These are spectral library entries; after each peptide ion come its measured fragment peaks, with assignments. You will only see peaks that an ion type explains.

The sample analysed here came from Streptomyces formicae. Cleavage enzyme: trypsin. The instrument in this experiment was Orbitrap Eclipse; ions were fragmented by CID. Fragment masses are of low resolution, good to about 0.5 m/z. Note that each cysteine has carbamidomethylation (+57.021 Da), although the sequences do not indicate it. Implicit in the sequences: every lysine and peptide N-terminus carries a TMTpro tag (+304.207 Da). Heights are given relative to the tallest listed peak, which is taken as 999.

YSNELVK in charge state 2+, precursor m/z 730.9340
440.3[67] (a1)
451.3[825] (y1)
468.2[360] (b1)
550.4[360] (y2)
555.3[149] (b2)
663.5[324] (y3)
669.5[71] (b3)
721.9[471] (parent-H2O(2+))
792.5[114] (y4)
798.4[386] (b4)
906.6[117] (y5)
911.5[463] (b5)
993.6[680] (y6)
1010.5[999] (b6)
1011.5[134] (b6 M+1)
Conf.: secure

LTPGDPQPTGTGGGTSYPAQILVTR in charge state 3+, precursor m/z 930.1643
418.2[126] (b1)
488.3[84] (y4)
519.3[275] (b2)
788.4[535] (b5)
812.4[94] (b15-H2O(2+))
879.4[396] (y18-H2O(2+) or y8-H2O)
888.4[507] (y18(2+))
897.6[783] (y8)
898.6[237] (y8 M+1)
992.0[107] (y20-H2O(2+))
1001.0[194] (y20(2+))
1013.5[999] (b7)
1014.6[319] (b7 M+1)
1060.6[387] (y9)
1061.6[133] (y9 M+1)
1135.6[97] (y23(2+))
1147.6[289] (y10)
1148.6[131] (y10 M+1)
1151.1[151] (b21(2+))
1207.5[84] (b22(2+))
1211.6[88] (b9)
1248.7[101] (y11)
1257.6[108] (b23(2+))
1369.7[95] (b11)
1401.8[99] (y14-H2O)
Conf.: secure

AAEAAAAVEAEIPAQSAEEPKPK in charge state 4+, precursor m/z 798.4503
430.8[108] (b7(2+))
480.2[191] (b8(2+))
539.5[335] (y4(2+))
544.8[153] (b9(2+))
580.3[262] (b10(2+))
597.4[108] (y11(3+))
603.9[52] (y5(2+))
644.8[406] (b11(2+))
668.5[55] (y6(2+))
701.4[369] (b12(2+))
703.9[57] (y7(2+))
789.4[52] (b6)
860.5[55] (b7)
895.5[999] (y11(2+))
952.0[116] (y12(2+))
959.4[60] (b8)
1017.0[111] (y13(2+))
1052.1[70] (y14(2+))
1401.8[131] (b12)
1402.7[106] (b12 M+1)
Conf.: secure

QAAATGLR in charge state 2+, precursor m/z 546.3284
175.1[159] (y1)
429.3[149] (y4-NH3)
433.3[430] (b1)
504.3[169] (b2)
517.3[96] (y5)
537.4[999] (parent-H2O(2+))
575.4[272] (b3)
588.4[180] (y6)
646.4[326] (b4)
659.5[486] (y7)
747.5[239] (b5)
787.5[150] (b6-NH3)
804.5[420] (b6)
917.6[641] (b7)
Conf.: secure